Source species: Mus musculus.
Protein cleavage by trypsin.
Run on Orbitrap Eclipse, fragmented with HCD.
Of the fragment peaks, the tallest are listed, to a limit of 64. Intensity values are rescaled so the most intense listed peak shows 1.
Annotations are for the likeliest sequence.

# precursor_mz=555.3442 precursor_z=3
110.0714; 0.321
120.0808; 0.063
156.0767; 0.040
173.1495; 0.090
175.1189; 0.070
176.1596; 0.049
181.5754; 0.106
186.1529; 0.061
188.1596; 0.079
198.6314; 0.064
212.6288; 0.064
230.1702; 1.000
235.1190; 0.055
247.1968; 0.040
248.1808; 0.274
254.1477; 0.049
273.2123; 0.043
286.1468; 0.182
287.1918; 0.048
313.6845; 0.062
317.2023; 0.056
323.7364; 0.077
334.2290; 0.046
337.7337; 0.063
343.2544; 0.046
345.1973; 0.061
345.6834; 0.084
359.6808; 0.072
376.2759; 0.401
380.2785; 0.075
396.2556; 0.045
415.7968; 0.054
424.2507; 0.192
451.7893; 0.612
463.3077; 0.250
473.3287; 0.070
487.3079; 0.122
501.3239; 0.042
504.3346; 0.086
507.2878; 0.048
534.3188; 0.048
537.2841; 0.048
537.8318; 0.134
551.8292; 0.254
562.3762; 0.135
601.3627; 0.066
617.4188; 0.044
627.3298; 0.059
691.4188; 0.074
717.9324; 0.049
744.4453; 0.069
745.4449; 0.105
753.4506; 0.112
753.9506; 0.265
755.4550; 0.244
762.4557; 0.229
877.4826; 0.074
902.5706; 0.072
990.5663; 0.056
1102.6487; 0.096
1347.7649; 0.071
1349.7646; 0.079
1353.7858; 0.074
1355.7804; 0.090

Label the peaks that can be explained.
376.28 y1 +K(+229.16) | 463.31 y2 +S | 562.38 y3 +V | 691.42 y4 +E | 762.46 y5 +A | 877.48 y6 +D | 990.57 y7 +L | 317.20 b1 +(+229.16)-S | 337.73 b2 2+ +K(+229.16) | 902.57 b4 +LD | 451.79 b4 2+ | 487.31 b5 2+ +A | 1102.65 b6 +E | 551.83 b6 2+ | 601.36 b7 2+ +V | 744.45 y5-H2O | 230.17 whole tag

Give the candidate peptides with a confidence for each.
(+229.16)-SK(+229.16)LDAEVSK(+229.16) (prob. 0.99)

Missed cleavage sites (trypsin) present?
Missed after K2; count 1.

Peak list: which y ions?
y1, y2, y3, y4, y5, y6 and y7.

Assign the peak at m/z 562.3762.
mz=562.3762; ion=y3; description=the last 3 residues (VSK), charge 1+